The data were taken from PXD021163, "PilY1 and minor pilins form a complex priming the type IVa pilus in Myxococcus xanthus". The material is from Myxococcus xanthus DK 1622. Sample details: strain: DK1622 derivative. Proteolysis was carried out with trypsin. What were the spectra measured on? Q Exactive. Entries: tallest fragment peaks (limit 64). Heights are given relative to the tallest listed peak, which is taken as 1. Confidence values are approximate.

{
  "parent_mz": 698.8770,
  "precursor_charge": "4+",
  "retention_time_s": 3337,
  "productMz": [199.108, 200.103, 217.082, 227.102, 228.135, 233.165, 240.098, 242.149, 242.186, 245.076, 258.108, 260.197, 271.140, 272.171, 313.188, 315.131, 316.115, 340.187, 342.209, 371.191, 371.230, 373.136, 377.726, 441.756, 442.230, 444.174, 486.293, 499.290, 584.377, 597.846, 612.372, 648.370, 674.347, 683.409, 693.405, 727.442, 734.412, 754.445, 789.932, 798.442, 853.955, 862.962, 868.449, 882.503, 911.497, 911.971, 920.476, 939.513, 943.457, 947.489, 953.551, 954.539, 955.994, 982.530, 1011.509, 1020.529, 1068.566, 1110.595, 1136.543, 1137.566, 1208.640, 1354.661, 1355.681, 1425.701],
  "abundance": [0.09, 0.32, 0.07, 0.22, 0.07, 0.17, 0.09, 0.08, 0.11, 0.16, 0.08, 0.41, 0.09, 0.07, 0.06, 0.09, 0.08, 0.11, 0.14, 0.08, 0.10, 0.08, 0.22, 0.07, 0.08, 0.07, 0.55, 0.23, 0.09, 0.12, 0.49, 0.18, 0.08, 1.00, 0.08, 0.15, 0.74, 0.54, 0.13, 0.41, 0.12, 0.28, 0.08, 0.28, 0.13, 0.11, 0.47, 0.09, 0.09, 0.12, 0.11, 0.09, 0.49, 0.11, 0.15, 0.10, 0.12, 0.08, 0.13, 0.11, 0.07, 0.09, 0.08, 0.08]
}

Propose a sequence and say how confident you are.
KLEGALAAQADEQATTVRPDLQPEIK (prob. 0.99)

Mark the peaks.
- b7, 683.409
- y13^2, 734.412
- y4, 486.293
- b8, 754.445
- b6, 612.372
- y17^2, 955.994
- y16^2, 920.476
- y14^2, 798.442
- y2, 260.197
- int AQ, 200.103
- y15^2, 862.962
- b9, 882.503
- b5, 499.290
- int PE, 227.102
- b8^2, 377.726
- y11^2, 648.370
- int DE, 245.076
- y6, 727.442
- y18-NH3^2, 1011.509
- b7^2, 342.209
- y14-NH3^2, 789.932
- b11, 1068.566
- y17-NH3^2, 947.489
- y15-H2O^2, 853.955
- y10^2, 597.846
- b2, 242.186
- int PEI, 340.187
- y16-NH3^2, 911.971
- b3, 371.230
- a6, 584.377
- y8, 939.513
- int QAD, 315.131
- int EQ-H2O, 240.098
- int PE-CO, 199.108
- int AAQ, 271.140
- int DEQ, 373.136
- int LQ, 242.149
- int LEGA, 371.191
- int EQ, 258.108
- int ADE, 316.115
- int QADE, 444.174
- b9^2, 441.756
- int DE-CO, 217.082
- int GALA, 313.188

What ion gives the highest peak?
m/z 683.409 is assigned as b7, that is, the first 7 residues (KLEGALA), charge 1+.

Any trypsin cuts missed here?
1 altogether: after K1.

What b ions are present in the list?
b2, b3, b5, b6, b7, b8, b9 and b11.